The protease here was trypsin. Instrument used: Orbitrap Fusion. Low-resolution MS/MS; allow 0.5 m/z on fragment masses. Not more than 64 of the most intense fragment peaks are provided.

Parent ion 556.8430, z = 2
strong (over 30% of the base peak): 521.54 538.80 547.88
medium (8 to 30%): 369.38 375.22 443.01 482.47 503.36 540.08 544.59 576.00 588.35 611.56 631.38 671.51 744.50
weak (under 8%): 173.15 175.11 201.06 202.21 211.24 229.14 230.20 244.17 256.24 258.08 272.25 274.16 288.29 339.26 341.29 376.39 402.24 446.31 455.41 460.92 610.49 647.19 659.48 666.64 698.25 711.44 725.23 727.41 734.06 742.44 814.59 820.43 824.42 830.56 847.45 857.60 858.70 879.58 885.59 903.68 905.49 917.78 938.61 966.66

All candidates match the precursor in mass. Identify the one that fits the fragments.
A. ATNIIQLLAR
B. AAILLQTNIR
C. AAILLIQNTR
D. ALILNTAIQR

B, sequence AAILLQTNIR. The b and y ions that match come to 4 for A, 14 for B, 9 for C and 4 for D.

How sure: confident
Interpreted peaks: 175.11 y1, 288.29 y2, 402.24 y3, 503.36 y4, 631.38 y5, 744.50 y6, 857.60 y7, 521.54 y9^2+, 256.24 b3, 369.38 b4, 482.47 b5, 610.49 b6, 711.44 b7, 938.61 b9, 727.41 y6-NH3, 341.29 a4, 547.88 precursor-H2O^2+, 858.70 y7 iso1